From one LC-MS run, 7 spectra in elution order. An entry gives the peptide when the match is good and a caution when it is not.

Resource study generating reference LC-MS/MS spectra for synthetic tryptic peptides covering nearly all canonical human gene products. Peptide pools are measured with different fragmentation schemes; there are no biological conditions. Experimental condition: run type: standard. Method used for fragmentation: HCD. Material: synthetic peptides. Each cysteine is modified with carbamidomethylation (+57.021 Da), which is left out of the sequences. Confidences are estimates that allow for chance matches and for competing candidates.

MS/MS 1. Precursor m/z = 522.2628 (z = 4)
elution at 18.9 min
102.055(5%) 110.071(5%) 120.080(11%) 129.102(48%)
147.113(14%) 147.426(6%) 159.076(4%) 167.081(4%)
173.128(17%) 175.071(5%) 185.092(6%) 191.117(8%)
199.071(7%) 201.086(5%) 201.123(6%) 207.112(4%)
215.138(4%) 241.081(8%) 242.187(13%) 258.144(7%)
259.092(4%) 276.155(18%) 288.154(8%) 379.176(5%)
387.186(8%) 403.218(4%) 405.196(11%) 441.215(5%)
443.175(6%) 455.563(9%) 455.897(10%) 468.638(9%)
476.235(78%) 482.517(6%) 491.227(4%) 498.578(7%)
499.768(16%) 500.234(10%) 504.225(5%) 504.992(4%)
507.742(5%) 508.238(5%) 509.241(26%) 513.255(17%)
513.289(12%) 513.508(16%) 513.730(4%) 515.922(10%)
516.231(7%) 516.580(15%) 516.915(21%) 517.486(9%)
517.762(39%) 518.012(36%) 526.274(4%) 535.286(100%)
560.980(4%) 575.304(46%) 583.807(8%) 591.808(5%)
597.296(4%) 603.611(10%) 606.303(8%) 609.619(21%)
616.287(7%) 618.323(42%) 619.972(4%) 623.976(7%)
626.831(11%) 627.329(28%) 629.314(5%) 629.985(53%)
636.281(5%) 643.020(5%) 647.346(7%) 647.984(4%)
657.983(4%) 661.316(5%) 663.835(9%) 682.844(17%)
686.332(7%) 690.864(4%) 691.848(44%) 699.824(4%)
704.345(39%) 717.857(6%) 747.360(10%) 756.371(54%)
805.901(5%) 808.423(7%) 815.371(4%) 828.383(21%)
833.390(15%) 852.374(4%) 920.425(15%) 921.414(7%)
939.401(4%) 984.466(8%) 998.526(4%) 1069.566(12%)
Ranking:
#1 LKPRTSAEDAPSEEVAEEK [99%]
Mods: none
Calculated mass: 2085.0226 Da
Bond coverage: 11 of 18
Stretches of unproven order: L1-K2, P3-D9
Ion assignments:
ion	m/z
immonium E	102.055
y1-H2O	129.102
y1	147.113
internal-SA	159.076
internal-PS-H2O	167.081
internal-PS	185.092
internal-AE	201.086
internal-EE-H2O	241.081
b2	242.187
y2-H2O	258.144
internal-EE	259.092
y2	276.155
y5++	288.154
y3-H2O	387.186
y3	405.196
internal-PSEE	443.175
y4	476.235
b9++	499.768
y9-H2O++	500.234
y9++	509.241
precursor-H2O++++	517.762
precursor-NH3++++	518.012
b10-H2O++	526.274
b10++	535.286
y5	575.304
b11++	583.807
b12-H2O++	618.323
b12++	627.329
b13-H2O++	682.844
y6-H2O	686.332
b13++	691.848
y6	704.345
b14-H2O++	747.360
b14++	756.371
b15++	805.901
y7-H2O	815.371
y7	833.390
y8	920.425
b9	998.526
b10	1069.566

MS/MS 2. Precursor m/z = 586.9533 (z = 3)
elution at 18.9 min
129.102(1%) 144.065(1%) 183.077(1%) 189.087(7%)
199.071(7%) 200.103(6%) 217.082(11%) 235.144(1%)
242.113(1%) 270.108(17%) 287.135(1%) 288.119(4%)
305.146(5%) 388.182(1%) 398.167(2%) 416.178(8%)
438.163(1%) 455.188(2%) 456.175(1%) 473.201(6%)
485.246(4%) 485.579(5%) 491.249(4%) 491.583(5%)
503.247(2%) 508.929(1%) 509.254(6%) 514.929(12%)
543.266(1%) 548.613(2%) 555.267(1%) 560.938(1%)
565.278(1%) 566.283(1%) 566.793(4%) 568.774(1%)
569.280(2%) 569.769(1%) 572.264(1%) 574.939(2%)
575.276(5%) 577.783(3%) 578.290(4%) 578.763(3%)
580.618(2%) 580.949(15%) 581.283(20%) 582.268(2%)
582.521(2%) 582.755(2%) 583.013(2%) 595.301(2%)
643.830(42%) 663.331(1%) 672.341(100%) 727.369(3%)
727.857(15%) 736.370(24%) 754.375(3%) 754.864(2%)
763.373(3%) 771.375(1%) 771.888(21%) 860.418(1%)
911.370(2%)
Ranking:
#1 DTAQGPGGCGTGKGPLSAK [90%]
Mods: only the fixed ones
Calculated mass: 1757.8366 Da
Bond coverage: 7 of 18
Stretches of unproven order: G8-K19
Ion assignments:
ion	m/z
y1-H2O	129.102
a2	189.087
b2-H2O	199.071
internal-AQ	200.103
b2	217.082
b3-H2O	270.108
b3	288.119
a4	388.182
b4-H2O	398.167
b4	416.178
b5-H2O	455.188
b5-NH3	456.175
b5	473.201
y16+++	491.249
y16+++ M+1	491.583
y17+++	514.929
y18+++	548.613
y12++	566.793
precursor-H2O+++	580.949
precursor-NH3+++	581.283
y13++	595.301
y14++	643.830
y15-H2O++	663.331
y15++	672.341
y16-H2O++	727.369
y16-NH3++	727.857
y16++	736.370
y17-NH3++	763.373
y17++	771.888

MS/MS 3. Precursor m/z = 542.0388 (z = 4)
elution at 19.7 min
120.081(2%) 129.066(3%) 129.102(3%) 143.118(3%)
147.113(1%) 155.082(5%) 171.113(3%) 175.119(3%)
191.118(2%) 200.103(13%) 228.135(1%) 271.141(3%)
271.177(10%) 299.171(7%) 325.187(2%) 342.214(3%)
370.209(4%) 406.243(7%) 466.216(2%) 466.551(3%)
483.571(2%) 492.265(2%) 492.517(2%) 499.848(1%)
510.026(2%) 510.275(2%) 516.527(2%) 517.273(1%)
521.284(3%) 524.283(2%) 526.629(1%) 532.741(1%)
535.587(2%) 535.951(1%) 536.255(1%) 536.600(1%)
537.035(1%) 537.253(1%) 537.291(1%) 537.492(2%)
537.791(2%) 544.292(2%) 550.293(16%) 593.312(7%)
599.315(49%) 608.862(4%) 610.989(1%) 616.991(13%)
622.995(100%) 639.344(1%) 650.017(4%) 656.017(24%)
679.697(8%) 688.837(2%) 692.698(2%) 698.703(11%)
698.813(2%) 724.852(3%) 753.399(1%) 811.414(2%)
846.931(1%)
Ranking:
#1 AGAVAFSTEDHRPLRPRER [99%]
Mods: none
Calculated mass: 2164.1250 Da
Bond coverage: 9 of 18
Stretches of unproven order: T8-D10, H11-E18
Ion assignments:
ion	m/z
immonium F	120.081
b2	129.066
internal-AV-CO	143.118
internal-AV	171.113
y1	175.119
b3	200.103
internal-GAV	228.135
a4	271.177
b4	299.171
a5	342.214
b5	370.209
y9+++	406.243
y16++++	492.265
y16++++ M+1	492.517
y17++++	510.026
y17++++ M+1	510.275
b6	517.273
y12+++	521.284
y18++++	524.283
y13+++	550.293
y14+++	599.315
y9++	608.862
y15+++	622.995
y16+++	656.017
y17+++	679.697
y18+++	698.703

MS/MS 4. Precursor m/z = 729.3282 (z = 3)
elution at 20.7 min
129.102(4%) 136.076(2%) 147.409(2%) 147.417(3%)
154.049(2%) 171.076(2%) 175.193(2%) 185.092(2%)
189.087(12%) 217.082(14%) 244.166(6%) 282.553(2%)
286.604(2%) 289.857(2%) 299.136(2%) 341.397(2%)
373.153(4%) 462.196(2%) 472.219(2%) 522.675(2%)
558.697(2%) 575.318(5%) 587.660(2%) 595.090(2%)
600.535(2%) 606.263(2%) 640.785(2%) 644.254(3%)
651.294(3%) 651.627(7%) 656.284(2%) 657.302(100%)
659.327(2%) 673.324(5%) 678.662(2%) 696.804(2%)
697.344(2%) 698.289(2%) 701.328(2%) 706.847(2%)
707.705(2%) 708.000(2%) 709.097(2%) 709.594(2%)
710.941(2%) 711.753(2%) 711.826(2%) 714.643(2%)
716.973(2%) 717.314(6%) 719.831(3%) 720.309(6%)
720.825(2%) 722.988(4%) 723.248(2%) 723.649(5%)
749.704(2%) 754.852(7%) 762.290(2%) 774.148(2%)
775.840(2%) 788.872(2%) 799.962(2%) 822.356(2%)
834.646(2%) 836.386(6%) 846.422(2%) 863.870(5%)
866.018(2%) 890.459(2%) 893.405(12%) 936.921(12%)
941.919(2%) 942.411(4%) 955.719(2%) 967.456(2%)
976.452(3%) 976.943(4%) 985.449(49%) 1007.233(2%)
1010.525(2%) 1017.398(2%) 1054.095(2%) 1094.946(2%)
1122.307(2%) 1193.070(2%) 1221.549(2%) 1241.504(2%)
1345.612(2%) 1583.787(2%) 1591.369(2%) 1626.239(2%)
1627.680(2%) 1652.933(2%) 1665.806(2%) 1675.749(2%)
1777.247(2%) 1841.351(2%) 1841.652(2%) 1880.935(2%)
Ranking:
#1 SEPSNYYSSESHKDYPAPK [90%]
Mods: none
Calculated mass: 2184.9600 Da
Bond coverage: 8 of 18
Stretches of unproven order: S1-E2, S8-D14, Y15-A17, P18-K19
Ion assignments:
ion	m/z
y1-H2O	129.102
immonium Y	136.076
a2	189.087
b2	217.082
y2	244.166
internal-PSN	299.136
internal-PSNY	462.196
y5	575.318
y17+++	657.302
y12++	673.324
precursor-NH3+++	723.649
y13++	754.852
y14++	836.386
y15++	893.405
y16++	936.921
y17-H2O++	976.452
y17-NH3++	976.943
y17++	985.449

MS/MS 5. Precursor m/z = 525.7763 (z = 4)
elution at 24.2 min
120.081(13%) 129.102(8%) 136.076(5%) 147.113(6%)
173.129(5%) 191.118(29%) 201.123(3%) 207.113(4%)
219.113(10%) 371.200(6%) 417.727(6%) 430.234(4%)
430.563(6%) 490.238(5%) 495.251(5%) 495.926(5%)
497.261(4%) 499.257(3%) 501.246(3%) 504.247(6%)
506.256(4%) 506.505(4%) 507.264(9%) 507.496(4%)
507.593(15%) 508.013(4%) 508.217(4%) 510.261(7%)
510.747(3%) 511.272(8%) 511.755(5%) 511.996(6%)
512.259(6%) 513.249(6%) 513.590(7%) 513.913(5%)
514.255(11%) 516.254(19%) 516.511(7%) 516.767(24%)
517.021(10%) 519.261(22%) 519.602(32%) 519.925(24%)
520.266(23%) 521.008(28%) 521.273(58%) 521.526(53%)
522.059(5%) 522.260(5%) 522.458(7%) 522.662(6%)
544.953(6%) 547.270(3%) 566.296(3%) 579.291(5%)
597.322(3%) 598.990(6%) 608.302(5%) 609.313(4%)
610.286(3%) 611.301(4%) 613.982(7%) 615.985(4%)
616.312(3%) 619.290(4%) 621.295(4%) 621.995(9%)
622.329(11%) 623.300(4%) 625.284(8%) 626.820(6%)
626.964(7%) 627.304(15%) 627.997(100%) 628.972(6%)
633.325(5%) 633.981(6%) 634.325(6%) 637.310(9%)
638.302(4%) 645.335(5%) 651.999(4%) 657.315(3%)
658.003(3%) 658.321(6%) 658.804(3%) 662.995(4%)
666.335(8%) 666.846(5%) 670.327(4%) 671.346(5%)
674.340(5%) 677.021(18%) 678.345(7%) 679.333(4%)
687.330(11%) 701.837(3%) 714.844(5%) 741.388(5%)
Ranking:
#1 AFSVRSSLTTHQTIHTGEK [80%]
Ion assignments:
ion	m/z
immonium F	120.081
y1-H2O	129.102
y1	147.113
a2	191.118
b2	219.113
y9-H2O++	516.767
precursor-H2O++++	521.273
precursor-NH3++++	521.526
y16+++	598.990
y11++	626.820
y17+++	627.997
b18+++	651.999
y18+++	677.021

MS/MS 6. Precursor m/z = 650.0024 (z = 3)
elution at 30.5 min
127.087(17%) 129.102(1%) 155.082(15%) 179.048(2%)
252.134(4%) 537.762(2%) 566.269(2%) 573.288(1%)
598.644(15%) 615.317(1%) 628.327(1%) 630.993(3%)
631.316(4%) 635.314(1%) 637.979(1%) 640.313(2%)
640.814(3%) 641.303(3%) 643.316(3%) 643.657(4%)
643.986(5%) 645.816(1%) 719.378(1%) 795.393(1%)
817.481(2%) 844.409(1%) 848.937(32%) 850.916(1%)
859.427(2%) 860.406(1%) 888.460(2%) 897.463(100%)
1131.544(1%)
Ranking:
#1 GPPPARLQGPEEGEVWTK [90%]
Mods: none
Calculated mass: 1946.9850 Da
Bond coverage: 7 of 17
Stretches of unproven order: P4-Q8, P10-E12, G13-W16, T17-K18
Ion assignments:
ion	m/z
a2	127.087
y1-H2O	129.102
b2	155.082
b3	252.134
y9++	537.762
y10++	566.269
y16+++	598.644
b12++	615.317
y17+++	630.993
b13-NH3++	635.314
y6	719.378
y15++	848.937
b16++	850.916
y16-H2O++	888.460
y16++	897.463

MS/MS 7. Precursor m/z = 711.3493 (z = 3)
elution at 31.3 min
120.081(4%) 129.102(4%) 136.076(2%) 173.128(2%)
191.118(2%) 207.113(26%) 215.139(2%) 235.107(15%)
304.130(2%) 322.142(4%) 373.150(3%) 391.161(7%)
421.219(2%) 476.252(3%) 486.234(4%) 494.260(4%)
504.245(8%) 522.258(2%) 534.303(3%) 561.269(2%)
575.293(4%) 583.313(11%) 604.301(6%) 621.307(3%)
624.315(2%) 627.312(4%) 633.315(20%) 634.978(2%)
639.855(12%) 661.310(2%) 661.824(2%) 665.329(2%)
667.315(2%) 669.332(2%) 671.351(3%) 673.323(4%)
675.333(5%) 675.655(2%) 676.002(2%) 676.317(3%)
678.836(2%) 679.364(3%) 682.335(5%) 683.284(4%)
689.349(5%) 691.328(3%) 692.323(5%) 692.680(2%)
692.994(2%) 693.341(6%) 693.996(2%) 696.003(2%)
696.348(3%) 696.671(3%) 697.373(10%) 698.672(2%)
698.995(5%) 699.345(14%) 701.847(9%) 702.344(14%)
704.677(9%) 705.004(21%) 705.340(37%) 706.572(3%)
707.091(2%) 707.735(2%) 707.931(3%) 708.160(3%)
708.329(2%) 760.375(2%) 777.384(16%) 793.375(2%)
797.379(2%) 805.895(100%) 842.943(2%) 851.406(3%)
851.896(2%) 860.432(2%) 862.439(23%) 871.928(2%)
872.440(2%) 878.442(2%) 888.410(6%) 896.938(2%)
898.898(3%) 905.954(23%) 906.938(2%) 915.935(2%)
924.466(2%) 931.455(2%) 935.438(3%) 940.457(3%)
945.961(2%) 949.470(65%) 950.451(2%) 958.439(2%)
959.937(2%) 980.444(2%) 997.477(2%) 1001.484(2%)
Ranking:
#1 SFSSLGCDLPQTHSLGNRR [90%]
Mods: only the fixed ones
Calculated mass: 2131.0229 Da
Bond coverage: 9 of 18
Stretches of unproven order: P10-R19
Ion assignments:
ion	m/z
immonium F	120.081
a2	207.113
b2	235.107
b3-H2O	304.130
b3	322.142
b4-H2O	391.161
a5	494.260
b5-H2O	504.245
b5	522.258
b6-H2O	561.269
y10++	583.313
y16+++	604.301
y17+++	633.315
y11++	639.855
y18+++	682.335
y12++	697.373
precursor-H2O+++	705.340
y13++	777.384
y14-NH3++	797.379
y14++	805.895
y15++	862.439
y16++	905.954
y17-H2O++	940.457
y17++	949.470